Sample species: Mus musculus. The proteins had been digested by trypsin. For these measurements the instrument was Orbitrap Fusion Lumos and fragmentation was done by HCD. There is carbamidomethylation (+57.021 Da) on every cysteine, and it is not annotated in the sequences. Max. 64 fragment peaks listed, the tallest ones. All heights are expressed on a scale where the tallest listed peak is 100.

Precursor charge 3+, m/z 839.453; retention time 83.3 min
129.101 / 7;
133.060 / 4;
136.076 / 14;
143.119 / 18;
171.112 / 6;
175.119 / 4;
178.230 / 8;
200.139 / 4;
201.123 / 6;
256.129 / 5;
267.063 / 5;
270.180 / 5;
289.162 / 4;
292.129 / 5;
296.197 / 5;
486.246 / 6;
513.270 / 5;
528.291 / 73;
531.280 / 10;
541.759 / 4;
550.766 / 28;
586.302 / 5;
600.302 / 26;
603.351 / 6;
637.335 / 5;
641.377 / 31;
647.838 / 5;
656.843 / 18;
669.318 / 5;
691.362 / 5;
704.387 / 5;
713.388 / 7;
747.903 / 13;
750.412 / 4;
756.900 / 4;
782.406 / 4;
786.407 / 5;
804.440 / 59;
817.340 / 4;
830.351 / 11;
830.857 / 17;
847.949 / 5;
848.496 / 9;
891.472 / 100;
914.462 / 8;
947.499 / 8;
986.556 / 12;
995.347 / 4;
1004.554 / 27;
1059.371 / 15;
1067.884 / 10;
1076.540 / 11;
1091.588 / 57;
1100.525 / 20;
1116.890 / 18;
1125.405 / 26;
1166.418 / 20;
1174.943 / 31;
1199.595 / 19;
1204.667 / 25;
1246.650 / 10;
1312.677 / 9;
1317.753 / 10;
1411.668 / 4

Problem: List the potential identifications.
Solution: TTAKEPSAGAGEVLLSISYLPAANR
Probability correct: 99%

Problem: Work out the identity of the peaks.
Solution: 175.119 = y1 +R; 289.162 = y2 +N; 528.291 = y5 +PAA; 641.377 = y6 +L; 804.440 = y7 +Y; 891.472 = y8 +S; 1004.554 = y9 +I; 1091.588 = y10 +S; 1204.667 = y11 +L; 1317.753 = y12 +L; 531.280 = b5; 786.407 = b8 +PSA; 914.462 = b10 +GA; 486.246 = b11 2+ +G; 1100.525 = b12 +E; 550.766 = b12 2+; 1199.595 = b13 +V; 600.302 = b13 2+; 1312.677 = b14 +L; 656.843 = b14 2+; 713.388 = b15 2+ +L; 756.900 = b16 2+ +S; 256.129 = b3-H2O; 513.270 = b5-H2O; 541.759 = b12-H2O 2+; 647.838 = b14-H2O 2+; 704.387 = b15-H2O 2+; 747.903 = b16-H2O 2+; 847.949 = b18-H2O 2+; 200.139 = int AK; 201.123 = int LS; 136.076 = Imm-Y

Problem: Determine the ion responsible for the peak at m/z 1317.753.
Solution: Peak at m/z 1317.753, assigned y12: the last 12 residues (LLSISYLPAANR), charge 1+.

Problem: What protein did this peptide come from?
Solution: Synaptotagmin-13 (Syt13, Q9EQT6), residues 279 to 303.